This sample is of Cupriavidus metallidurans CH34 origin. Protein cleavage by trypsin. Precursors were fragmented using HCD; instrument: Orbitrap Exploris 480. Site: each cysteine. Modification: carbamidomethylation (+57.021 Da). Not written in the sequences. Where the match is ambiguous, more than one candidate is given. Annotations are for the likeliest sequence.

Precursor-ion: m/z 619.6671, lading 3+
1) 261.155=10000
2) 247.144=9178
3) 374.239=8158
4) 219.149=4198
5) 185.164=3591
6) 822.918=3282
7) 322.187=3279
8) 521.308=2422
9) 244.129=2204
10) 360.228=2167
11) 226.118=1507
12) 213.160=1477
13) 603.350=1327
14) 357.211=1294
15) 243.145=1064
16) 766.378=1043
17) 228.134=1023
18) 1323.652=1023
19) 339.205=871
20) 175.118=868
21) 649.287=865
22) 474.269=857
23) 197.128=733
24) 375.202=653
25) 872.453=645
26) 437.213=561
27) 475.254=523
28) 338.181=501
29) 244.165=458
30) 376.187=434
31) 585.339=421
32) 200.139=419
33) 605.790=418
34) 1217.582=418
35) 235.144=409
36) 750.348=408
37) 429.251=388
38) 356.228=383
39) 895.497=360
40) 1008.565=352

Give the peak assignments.
175.12 → y1+
185.16 → a2+
213.16 → b2+
322.19 → y2+
360.23 → b7-H2O++
437.21 → y3+
649.29 → y5+
750.35 → y6+
766.38 → y14++
822.92 → y15++
872.45 → y16++
1217.58 → y11+

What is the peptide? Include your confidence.
  IVLASRPEAAVTPDN(deam)FR: near certain

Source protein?
Oxidoreductase/alcolhol dehydrogenase (Rmet_1849, Q1LM98), residues 9 to 25.

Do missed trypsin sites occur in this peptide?
No.